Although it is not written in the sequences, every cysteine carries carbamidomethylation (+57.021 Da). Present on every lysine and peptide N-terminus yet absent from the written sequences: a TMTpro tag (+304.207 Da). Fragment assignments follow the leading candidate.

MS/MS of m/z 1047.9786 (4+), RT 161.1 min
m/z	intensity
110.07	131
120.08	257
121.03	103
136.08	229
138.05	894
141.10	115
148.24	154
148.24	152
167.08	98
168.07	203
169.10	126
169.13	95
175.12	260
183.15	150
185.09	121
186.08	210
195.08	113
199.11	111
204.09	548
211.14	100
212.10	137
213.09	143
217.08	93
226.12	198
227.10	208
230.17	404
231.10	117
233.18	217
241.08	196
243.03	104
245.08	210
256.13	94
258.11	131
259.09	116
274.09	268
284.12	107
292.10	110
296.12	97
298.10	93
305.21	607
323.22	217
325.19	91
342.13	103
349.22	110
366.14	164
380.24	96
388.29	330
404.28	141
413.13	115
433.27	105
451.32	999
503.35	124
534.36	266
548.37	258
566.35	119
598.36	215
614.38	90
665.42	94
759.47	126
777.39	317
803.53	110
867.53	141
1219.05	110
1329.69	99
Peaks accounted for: y1 at 451.32 | y2 at 598.36 | y3 2+ at 349.22 | y5 at 867.53 | b1 at 404.28 | b4 at 777.39 | b9 at 1329.69 | y2-CH4SO at 534.36 | y5-CH4SO at 803.53 | b19-H3PO4 2+ at 1219.05 | Imm-H at 110.07 | tag ion at 305.21
Assignment: VDEEPLNLDWGEDHDS(+79.97)ALDEEEDDAVGLVM(+15.99)K
How sure: 0.90
Chemical formula: C163[13C]14H273N38[15N]4O70PS
Calculated monoisotopic mass: 4187.8903 Da
Error: -1.2 ppm
Bond coverage: 7 of 30
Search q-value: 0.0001
Protein: DmX-like protein 2 (DMXL2, Q8TDJ6)
Location: 1969-1999
Protein's organism: Homo sapiens

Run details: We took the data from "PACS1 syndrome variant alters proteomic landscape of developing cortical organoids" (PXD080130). Taxon: Homo sapiens. The sample: material: cortical organoids. The protease used was trypsin. Recorded with HCD fragmentation (instrument: Orbitrap Fusion Lumos).